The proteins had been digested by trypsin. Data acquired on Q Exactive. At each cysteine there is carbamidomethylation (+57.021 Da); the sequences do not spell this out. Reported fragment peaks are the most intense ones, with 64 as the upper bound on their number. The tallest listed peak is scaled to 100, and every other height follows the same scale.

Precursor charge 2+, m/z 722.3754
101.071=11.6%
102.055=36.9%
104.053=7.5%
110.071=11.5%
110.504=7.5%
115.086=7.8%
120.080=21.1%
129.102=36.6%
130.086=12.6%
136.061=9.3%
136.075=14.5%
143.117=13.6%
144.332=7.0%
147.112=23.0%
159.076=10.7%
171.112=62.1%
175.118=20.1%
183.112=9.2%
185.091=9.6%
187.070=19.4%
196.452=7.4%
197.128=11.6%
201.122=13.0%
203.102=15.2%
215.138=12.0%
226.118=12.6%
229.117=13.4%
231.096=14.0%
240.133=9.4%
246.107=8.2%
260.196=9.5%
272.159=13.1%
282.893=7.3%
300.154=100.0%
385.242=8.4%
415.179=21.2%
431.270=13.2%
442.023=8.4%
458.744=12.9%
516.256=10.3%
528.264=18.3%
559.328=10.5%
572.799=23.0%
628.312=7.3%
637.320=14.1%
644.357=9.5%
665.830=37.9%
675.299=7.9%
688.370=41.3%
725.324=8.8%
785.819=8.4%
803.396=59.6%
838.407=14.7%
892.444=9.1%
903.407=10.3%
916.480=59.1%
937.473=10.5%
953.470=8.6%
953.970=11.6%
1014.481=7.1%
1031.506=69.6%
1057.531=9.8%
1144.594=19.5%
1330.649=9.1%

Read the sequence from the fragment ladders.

For precursor m/z 722.3754 and charge 2+: neutral mass 1442.736 Da.

Reading from the C-terminal end, the y series starts at water plus a proton (19.018):
y1 147.112: +128.094 = K
y3 431.270: +284.158 = tentatively Q + R, order unknown
y4 559.328: +128.058 = Q
y5 688.370: +129.042 = E
y6 803.396: +115.026 = D
y7 916.480: +113.084 = L/I
y8 1031.506: +115.026 = D
y9 1144.594: +113.088 = L/I
y11 1330.649: +186.055 = tentatively A + D, or E + G, order unknown
Difference between MH+ and the last y ion: 113.09 = L/I

b-ion series, N-terminus onward, starting at 1.007 (a proton):
b2 171.112: +170.105 = tentatively A + V, or G + L/I, order unknown
b3 300.154: +129.042 = E
b5 528.264: +228.110 = tentatively D + L/I, or E + V, or M + P, order unknown

Given the precursor mass, the b ion at 171.112 and the y ion at 1330.649 break bonds that are 57.01 apart: G

Combined: LGELDLDEQ<gap 284.158>K. These steps give only the mass of each gap. L stands for leucine or isoleucine, which have the same mass.

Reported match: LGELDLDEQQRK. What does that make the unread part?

QR weighs 284.160, for the gap of 284.158.
Total: 1442.737 Da calculated, 1442.736 Da from the precursor.

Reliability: 99%
Fragment annotation:
m/z 101.071: Q immonium
m/z 102.055: E immonium
m/z 129.102: y1-H2O
m/z 130.086: y1-NH3
m/z 143.117: a2
m/z 147.112: y1
m/z 159.076: GE-CO internal
m/z 171.112: b2
m/z 187.070: GE internal
m/z 201.122: LD-CO internal
m/z 229.117: LD internal
m/z 272.159: a3
m/z 300.154: b3
m/z 415.179: GELD internal
m/z 431.270: y3
m/z 458.744: y7++
m/z 516.256: y8++
m/z 528.264: b5
m/z 559.328: y4
m/z 572.799: y9++
m/z 628.312: y10-H2O++
m/z 637.320: y10++
m/z 665.830: y11++
m/z 688.370: y5
m/z 803.396: y6
m/z 916.480: y7
m/z 1014.481: y8-NH3
m/z 1031.506: y8
m/z 1144.594: y9
m/z 1330.649: y11